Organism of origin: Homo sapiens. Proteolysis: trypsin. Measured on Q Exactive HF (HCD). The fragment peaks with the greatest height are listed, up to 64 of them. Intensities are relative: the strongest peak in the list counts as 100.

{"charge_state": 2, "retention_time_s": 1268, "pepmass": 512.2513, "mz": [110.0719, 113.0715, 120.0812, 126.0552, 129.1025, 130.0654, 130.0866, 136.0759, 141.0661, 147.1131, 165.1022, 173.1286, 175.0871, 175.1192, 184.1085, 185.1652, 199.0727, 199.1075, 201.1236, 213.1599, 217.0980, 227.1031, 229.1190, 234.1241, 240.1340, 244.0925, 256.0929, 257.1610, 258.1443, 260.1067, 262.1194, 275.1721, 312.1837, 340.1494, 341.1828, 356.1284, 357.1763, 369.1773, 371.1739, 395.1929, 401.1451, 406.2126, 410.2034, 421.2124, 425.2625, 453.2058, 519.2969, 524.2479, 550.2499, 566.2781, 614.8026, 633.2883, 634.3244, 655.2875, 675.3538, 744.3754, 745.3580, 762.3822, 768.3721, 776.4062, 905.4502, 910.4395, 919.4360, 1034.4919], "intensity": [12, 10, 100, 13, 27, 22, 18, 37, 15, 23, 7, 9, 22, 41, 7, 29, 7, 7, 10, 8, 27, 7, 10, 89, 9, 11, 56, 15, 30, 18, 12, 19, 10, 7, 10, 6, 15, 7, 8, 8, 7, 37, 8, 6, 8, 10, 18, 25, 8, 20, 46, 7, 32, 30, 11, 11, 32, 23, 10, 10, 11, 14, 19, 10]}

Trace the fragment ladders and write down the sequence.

Neutral precursor mass: 1022.488 Da, from m/z 512.2513 at charge 2+.

y ladder as read from the C-terminus, with water plus a proton (19.018) as the base:
y1 147.1131: +128.0953 = K
y2 275.1721: +128.0590 = Q
y3 406.2126: +131.0405 = M
y4 519.2969: +113.0843 = L/I
y5 634.3244: +115.0275 = D
y6 762.3822: +128.0578 = Q
From the end of the y ladder to the whole peptide (MH+): 261.11 = a gap that may be F + N (this step gives no order)

What the steps support is [gap 261.11]QDLMQK; they leave the rest open. Mass does not tell L from I, so L stands for either.

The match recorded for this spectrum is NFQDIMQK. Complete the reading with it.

261.11 = NF (calculated 261.111)
The whole peptide comes to 1022.486 Da, against 1022.488 measured.

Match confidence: 99%
Assigned peaks: 120.0812: imm. F, 129.1025: y1-H2O, 130.0866: y1-NH3, 147.1131: y1, 234.1241: a2, 257.1610: y2-H2O, 258.1443: y2-NH3, 262.1194: b2, 275.1721: y2, 357.1763: internal QDI, 406.2126: y3, 519.2969: y4, 634.3244: y5, 744.3754: y6-H2O, 745.3580: y6-NH3, 762.3822: y6